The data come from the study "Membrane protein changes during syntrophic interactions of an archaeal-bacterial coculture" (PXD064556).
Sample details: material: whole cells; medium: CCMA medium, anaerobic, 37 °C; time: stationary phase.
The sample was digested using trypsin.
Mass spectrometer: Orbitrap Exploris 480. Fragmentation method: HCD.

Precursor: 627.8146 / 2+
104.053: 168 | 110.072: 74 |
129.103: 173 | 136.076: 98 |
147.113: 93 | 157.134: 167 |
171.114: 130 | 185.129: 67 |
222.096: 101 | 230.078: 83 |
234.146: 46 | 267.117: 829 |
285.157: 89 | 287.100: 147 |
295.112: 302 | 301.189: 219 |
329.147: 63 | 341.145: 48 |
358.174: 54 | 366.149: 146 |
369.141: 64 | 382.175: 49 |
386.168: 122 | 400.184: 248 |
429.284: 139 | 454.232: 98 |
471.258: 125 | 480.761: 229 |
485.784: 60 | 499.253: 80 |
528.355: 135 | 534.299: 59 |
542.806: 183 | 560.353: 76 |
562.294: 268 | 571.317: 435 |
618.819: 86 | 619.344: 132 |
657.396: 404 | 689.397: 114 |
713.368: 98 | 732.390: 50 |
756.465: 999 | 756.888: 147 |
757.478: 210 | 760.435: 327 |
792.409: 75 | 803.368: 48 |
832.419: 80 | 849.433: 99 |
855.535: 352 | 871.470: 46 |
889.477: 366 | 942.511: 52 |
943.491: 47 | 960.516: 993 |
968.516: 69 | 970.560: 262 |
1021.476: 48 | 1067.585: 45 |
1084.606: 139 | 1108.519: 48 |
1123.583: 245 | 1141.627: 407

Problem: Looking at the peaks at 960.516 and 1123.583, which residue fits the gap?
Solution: Peak-to-peak difference 163.067; matches tyrosine (Y), residue mass 163.063.

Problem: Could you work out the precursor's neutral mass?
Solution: The neutral mass is 1253.615 Da, from (m/z − 1.00728) × 2.

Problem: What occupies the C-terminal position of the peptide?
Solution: K = lysine.

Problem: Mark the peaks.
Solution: 104.053 -> immonium M | 129.103 -> y1-H2O+ | 136.076 -> immonium Y | 147.113 -> y1+ | 234.146 -> y2+ | 267.117 -> a2+ | 295.112 -> b2+ | 366.149 -> b3+ | 480.761 -> y9++ | 560.353 -> y5+ | 562.294 -> y10++ | 689.397 -> y6+ | 760.435 -> y7+ | 871.470 -> y8-H2O+ | 889.477 -> y8+ | 942.511 -> y9-H2O+ | 943.491 -> y9-NH3+ | 960.516 -> y9+ | 1021.476 -> b9+ | 1108.519 -> b10+ | 1123.583 -> y10+

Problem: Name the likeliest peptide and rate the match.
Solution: MYAEAERLGSK - confident
Further peaks fit a co-eluting peptide: IGNDVVEVKGPK (2+), giving 171.114 -> b2+ | 285.157 -> b3+ | 301.189 -> y3+ | 400.184 -> b4+ | 429.284 -> y4+ | 499.253 -> b5+ | 528.355 -> y5+ | 657.396 -> y6+ | 756.465 -> y7+ | 855.535 -> y8+ | 970.560 -> y9+ | 1084.606 -> y10+ | 1141.627 -> y11+